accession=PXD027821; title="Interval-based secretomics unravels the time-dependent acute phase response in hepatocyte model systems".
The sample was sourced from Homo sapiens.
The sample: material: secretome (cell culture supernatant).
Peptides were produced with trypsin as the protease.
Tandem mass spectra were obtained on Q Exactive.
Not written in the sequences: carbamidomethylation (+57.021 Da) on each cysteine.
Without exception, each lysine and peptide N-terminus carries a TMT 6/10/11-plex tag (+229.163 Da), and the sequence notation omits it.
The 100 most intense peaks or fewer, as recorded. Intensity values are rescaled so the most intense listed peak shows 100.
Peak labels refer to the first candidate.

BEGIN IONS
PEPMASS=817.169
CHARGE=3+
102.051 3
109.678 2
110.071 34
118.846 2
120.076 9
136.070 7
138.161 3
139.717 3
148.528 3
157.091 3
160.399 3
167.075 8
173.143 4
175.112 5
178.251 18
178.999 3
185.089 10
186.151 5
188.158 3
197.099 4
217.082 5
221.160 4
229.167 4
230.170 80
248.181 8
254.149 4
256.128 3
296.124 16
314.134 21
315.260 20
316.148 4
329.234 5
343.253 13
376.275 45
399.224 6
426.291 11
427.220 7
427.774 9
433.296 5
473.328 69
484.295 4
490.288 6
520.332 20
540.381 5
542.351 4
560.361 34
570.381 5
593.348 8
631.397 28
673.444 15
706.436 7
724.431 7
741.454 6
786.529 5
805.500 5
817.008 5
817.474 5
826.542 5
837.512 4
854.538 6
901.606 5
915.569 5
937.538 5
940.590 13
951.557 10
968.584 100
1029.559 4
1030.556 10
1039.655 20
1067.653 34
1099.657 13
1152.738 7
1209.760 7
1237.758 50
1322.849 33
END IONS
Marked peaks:
376.275	y1 +K
473.328	y2 +P
560.361	y3 +S
673.444	y4 +I
786.529	y5 +I
915.569	y6 +E
1099.657	y8 +PS
741.454	b5
854.538	b6 +L
427.774	b6++
968.584	b7 +N
1067.653	b8 +V
1237.758	b10 +IG
542.351	y3-H2O
724.431	b5-NH3
837.512	b6-NH3
951.557	b7-NH3
826.542	a6
940.590	a7
1039.655	a8
1209.760	a10
217.082	internal-SE
296.124	internal-PSE-H2O
314.134	internal-PSE
427.220	internal-IPSE
230.170	whole tag
Sequence: RINAGLNVIGIPSEIISPK
Estimated confidence: 99%
Mods: only the fixed ones
Formula: C105[13C]8H195N27[15N]2O30
Theoretical neutral mass: 2448.4834 Da
Matched intensity: 61%
Bonds covered: 12 of 18
Organism: Homo sapiens
Precursor neutral mass: 2448.485 Da